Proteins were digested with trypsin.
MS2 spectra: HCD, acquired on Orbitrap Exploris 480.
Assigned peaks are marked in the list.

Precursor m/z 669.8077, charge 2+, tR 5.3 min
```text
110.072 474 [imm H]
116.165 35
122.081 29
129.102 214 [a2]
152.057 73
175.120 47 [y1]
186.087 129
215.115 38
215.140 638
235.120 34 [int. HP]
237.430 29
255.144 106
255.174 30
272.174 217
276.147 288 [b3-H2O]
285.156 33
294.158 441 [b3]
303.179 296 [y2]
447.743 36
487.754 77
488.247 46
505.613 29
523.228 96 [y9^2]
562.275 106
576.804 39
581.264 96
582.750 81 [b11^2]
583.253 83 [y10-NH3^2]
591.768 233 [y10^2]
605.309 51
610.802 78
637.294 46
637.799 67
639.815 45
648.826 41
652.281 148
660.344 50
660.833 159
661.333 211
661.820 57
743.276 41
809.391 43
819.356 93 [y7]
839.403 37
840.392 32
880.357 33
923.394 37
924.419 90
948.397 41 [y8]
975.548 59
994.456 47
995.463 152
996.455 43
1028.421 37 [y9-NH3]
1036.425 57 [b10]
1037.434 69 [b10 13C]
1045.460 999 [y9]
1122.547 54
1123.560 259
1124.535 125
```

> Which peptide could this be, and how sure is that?
GVHPETGENDQR
Probability correct: 99%